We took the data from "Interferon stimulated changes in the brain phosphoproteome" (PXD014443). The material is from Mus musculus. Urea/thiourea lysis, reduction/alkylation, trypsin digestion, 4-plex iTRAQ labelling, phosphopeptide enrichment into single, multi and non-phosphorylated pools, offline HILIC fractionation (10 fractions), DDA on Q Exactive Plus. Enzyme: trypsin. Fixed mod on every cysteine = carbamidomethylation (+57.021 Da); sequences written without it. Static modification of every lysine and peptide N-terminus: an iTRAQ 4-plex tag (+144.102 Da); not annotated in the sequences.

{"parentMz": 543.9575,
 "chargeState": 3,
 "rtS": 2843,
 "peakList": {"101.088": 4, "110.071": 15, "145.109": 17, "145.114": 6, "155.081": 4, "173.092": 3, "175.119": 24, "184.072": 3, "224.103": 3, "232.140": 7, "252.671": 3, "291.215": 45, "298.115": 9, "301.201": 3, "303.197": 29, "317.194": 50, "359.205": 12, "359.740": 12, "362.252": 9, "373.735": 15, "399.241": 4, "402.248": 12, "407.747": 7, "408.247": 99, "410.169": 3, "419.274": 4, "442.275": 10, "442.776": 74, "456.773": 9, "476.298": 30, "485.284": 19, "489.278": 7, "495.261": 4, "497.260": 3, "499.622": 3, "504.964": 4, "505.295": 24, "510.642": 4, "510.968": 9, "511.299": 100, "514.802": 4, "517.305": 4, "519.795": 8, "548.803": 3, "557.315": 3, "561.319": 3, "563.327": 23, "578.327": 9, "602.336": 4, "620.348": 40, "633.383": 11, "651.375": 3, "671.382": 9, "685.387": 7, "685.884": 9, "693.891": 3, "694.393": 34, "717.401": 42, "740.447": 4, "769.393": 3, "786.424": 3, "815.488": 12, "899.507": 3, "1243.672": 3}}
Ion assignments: cleaved tag (145.109), int PG (155.081), b1 (232.140), b2(2+) (252.671), y1 (291.215), b3(2+) (317.194), y6(2+) (359.205), b4(2+) (373.735), y2-17 (402.248), b5-98(2+) (408.247), y2 (419.274), b6-98(2+) (456.773), y3 (476.298), b7-98(2+) (485.284), precursor-98(3+) (511.299), b9-98(2+) (557.315), y4 (563.327), y5-18 (602.336), y5 (620.348), b3 (633.383), y6 (717.401), y7-98 (786.424), b5-98 (815.488), y8-98 (899.507)
Hits:
  SKELS(+79.97)PGSGQK (confidence 99%)
Mods: phosphorylation on S5 | Theoretical neutral mass: 1628.8500 Da | Share of listed intensity explained: 60% | Bond coverage: 10 of 10 | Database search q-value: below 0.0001 | Order not shown by the fragments: none